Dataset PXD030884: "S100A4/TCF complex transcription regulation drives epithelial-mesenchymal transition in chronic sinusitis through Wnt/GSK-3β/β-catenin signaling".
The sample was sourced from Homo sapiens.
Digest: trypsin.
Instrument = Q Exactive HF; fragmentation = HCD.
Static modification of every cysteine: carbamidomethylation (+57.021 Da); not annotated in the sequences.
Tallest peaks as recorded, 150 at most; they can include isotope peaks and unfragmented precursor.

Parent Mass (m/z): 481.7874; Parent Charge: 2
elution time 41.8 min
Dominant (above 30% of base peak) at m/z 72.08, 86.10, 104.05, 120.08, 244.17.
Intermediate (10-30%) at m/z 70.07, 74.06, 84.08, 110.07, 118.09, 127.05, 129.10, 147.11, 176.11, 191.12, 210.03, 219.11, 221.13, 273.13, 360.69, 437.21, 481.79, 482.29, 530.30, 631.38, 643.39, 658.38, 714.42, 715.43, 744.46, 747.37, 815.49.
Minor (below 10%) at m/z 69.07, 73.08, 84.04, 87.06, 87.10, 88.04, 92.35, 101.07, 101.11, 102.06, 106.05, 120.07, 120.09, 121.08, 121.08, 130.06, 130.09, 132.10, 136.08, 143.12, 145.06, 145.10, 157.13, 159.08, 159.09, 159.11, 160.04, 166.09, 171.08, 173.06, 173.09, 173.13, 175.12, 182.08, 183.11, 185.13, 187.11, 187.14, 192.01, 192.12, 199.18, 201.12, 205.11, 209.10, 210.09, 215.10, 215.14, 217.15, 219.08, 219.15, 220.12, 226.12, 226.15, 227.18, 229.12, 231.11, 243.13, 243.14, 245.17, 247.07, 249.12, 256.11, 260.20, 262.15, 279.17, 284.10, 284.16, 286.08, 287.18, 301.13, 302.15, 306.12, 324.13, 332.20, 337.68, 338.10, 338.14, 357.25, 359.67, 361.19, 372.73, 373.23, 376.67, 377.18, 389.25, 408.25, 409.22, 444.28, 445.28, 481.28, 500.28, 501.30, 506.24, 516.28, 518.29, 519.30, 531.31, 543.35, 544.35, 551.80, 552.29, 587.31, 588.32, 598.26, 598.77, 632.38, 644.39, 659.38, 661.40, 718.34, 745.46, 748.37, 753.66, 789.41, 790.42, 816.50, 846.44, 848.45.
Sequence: FAILENKK (confidence 99%)
Modified residues: none
Chemical formula: C45H75N11O12
Theoretical neutral mass: 961.5597 Da
Share of listed intensity explained: 37%
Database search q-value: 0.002
Source protein: Tenascin (TNC, P24821)
Position in protein: 693-700
Taxon: Homo sapiens
Precursor neutral mass: 961.560 Da
Specificity: one end was not made by the enzyme
Order not fixed by the main ion series: N6-K7
What each peak is: {"147.11": "y1 +K", "389.25": "y3 +NK", "518.29": "y4 +E", "631.38": "y5 +L", "744.46": "y6 +I", "372.73": "y6++", "815.49": "y7 +A", "408.25": "y7++", "219.11": "b2 +FA", "332.20": "b3 +I", "129.10": "y1-H2O", "130.09": "y1-NH3", "500.28": "y4-H2O", "191.12": "a2", "481.79": "prec++", "84.04": "imm. E-H2O", "84.08": "imm. K-NH3", "86.10": "imm. L/I", "87.06": "imm. N", "101.11": "imm. K", "102.06": "imm. E", "120.08": "imm. F", "87.10": "imm. L/I isotope", "121.08": "imm. F isotope", "192.12": "a2 isotope", "220.12": "b2 isotope", "373.23": "y6++ isotope", "482.29": "prec++ isotope", "519.30": "y4 isotope", "632.38": "y5 isotope", "745.46": "y6 isotope", "816.50": "y7 isotope"}